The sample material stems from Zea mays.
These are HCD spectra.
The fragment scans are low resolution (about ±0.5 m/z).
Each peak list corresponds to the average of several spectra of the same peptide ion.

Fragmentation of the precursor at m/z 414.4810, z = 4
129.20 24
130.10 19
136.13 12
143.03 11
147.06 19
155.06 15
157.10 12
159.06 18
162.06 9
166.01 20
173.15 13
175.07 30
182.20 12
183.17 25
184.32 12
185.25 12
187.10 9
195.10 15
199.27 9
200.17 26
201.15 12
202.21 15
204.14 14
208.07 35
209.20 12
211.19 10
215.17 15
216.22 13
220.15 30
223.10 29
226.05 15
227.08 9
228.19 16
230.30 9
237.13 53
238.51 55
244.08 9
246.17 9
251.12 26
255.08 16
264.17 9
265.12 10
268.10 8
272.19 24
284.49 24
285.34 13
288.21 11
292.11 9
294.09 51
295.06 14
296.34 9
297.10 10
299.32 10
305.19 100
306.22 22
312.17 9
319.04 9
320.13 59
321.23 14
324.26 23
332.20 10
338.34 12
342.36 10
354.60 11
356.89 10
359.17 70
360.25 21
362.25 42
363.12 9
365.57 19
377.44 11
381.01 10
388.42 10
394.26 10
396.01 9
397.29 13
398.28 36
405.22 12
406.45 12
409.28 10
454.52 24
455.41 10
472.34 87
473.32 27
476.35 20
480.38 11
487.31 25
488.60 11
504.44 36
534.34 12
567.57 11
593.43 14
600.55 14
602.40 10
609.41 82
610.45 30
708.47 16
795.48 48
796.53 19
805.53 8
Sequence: VHGPLENISVHLSPR [99%]
Molecular formula: C73H119N23O21
Share of listed intensity explained: 37%
Ion assignments:
175.07: y1 +R
272.19: y2 +P
359.17: y3 +S
472.34: y4 +L
609.41: y5 +H
305.19: y5^2
708.47: y6 +V
795.48: y7 +S
398.28: y7^2
237.13: b2 +VH
294.09: b3 +G
504.44: b5 +PL
157.10: y1-18
360.25: y3 13C
473.32: y4 13C
610.45: y5 13C
796.53: y7 13C